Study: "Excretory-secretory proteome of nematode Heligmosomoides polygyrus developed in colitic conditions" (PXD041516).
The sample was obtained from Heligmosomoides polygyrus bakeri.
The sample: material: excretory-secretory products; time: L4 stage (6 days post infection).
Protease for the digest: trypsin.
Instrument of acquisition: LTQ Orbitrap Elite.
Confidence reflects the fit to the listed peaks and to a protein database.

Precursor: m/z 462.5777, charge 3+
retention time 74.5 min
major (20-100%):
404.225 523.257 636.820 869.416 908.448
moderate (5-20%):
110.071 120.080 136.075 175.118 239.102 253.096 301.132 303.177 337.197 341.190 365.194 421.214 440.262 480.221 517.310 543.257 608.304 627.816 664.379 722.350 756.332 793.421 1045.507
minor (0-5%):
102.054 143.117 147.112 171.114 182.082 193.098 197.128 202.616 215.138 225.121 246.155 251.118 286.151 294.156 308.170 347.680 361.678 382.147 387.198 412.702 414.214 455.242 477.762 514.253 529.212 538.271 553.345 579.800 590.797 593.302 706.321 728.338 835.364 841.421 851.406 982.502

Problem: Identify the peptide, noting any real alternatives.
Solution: IGGIHDEFITGAR (confident)

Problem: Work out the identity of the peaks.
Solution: 175.12 y1+; 246.16 y2+; 303.18 y3+; 404.23 y4+; 202.62 y4++; 517.31 y5+; 664.38 y6+; 793.42 y7+; 908.45 y8+; 1045.51 y9+; 523.26 y9++; 579.80 y10++; 608.30 y11++; 636.82 y12++; 171.11 b2+; 593.30 b6+; 722.35 b7+; 361.68 b7++; 869.42 b8+; 982.50 b9+; 286.15 y3-NH3+; 387.20 y4-NH3+; 514.25 y9-H2O++; 627.82 y12-H2O++; 851.41 b8-H2O+; 143.12 a2+; 841.42 a8+; 197.13 int IT-H2O; 215.14 int IT; 308.17 int GIH; 365.19 int GGIH; 102.05 Imm-E; 110.07 Imm-H; 120.08 Imm-F

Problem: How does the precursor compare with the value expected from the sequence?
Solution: theoretical_mz=462.5772; error=+1.0 ppm.

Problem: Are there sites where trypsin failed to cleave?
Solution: Count: 0.

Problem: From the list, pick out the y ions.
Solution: y1, y2, y3, y4, y5, y6, y7, y8, y9, y10, y11 and y12.